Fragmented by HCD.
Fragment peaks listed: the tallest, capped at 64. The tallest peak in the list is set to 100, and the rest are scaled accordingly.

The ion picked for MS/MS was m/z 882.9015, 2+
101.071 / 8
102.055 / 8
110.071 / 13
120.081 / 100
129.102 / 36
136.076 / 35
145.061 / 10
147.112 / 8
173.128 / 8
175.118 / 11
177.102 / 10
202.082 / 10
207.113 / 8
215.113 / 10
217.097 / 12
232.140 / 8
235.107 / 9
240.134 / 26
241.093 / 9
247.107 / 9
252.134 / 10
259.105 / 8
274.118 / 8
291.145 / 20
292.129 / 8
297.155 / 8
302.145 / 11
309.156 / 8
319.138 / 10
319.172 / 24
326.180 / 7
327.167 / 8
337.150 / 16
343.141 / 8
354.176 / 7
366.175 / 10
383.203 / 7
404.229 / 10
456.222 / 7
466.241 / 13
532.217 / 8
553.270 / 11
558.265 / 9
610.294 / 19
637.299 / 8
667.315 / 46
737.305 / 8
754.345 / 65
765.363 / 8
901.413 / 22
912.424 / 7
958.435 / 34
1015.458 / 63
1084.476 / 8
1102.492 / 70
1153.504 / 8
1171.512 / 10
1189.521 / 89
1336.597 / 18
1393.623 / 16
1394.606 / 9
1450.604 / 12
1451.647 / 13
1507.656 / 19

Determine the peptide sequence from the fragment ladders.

Precursor (2+) at m/z 882.9015: neutral mass 1763.788 Da.

y ladder (C-terminus first), start = water + proton (19.018):
y2 232.140: +213.122 = a mass that would fit G + R, or N + V
y3 319.172: +87.032 = S
y4 466.241: +147.069 = F
y5 553.270: +87.029 = S
y6 610.294: +57.024 = G
y7 667.315: +57.021 = G
y8 754.345: +87.030 = S
y9 901.413: +147.068 = F
y10 958.435: +57.022 = G
y11 1015.458: +57.023 = G
y12 1102.492: +87.034 = S
y13 1189.521: +87.029 = S
y14 1336.597: +147.076 = F
y15 1393.623: +57.026 = G
y? 1507.656: +114.033 = perhaps N, or G + G
Gap from the last y ion to MH+: 257.14 = a mass that would fit E + K, or R + T

Putting the steps together: {257.14}{114.033}GFSSGGFSGGSFS{213.122}. This is not a full sequence.

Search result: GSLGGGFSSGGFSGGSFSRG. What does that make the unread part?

257.14 = GSL (calculated 257.138)
114.033 = GG (calculated 114.043)
213.122 = RG (calculated 213.123)
The peptide's calculated mass is 1763.786 Da.

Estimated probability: 99%
Peak assignments: 120.081 (imm F) | 1189.521 (y(13)) | 1102.492 (y(12)) | 754.345 (y(8)) | 1015.458 (y(11)) | 667.315 (y(7)) | 958.435 (y(10)) | 240.134 (b(3)-H2O) | 319.172 (y(3)) | 901.413 (y(9)) | 610.294 (y(6)) | 1507.656 (y(17)) | 1336.597 (y(14)) | 1393.623 (y(15)) | 466.241 (y(4)) | 217.097 (internal-FS-H2O) | 553.270 (y(5)) | 302.145 (y(3)-NH3) | 145.061 (b(2)) | 202.082 (internal-SGG) | 319.138 (internal-GGGF) | 215.113 (y(2)-NH3) | 1171.512 (y(13)-H2O) | 558.265 (b(7)-H2O) | 235.107 (internal-FS) | 207.113 (internal-FS-CO) | 297.155 (b(4)-H2O) | 232.140 (y(2)) | 274.118 (internal-GFS-H2O) | 1084.476 (y(12)-H2O) | 292.129 (internal-GFS) | 354.176 (b(5)-H2O)